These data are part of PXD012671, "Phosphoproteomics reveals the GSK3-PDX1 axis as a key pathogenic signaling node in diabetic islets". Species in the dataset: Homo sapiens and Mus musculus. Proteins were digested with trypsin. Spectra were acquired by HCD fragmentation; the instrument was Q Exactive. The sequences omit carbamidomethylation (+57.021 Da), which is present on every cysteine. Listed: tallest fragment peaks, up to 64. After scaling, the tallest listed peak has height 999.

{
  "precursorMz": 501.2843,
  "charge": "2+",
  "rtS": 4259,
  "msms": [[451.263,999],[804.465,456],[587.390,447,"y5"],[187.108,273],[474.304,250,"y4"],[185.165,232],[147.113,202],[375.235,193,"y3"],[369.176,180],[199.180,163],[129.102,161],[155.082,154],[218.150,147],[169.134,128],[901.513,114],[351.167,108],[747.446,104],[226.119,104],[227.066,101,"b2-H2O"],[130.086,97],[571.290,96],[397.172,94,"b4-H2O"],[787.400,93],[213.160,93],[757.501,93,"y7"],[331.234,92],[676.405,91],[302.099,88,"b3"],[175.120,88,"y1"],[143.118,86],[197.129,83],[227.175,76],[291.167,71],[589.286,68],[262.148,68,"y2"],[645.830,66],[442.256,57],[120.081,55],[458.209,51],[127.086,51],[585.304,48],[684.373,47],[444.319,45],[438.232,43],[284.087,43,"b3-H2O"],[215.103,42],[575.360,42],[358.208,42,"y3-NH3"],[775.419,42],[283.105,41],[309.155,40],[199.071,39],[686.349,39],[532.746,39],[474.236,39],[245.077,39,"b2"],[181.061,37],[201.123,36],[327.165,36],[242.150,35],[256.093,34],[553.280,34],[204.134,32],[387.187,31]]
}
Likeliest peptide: EDGILVLSR
Probability: 99%
Mods: none; Chemical formula: C43H76N12O15; Monoisotopic mass: 1000.5553 Da; Bonds covered: 7 of 8; Protein: Protein disulfide-isomerase A2 (PDIA2, Q13087); Species: Homo sapiens; Measured neutral mass: 1000.554 Da; Residues whose order the peaks leave open: E1-D2
Probably mixed in: VPGATMLLAK/2 at m/z 500.80, with y1 147.113, b2 197.129, y2 218.150, y3 331.234, y4 444.319, y5 575.360, y6 676.405, y7 747.446, y8 804.465, y9 901.513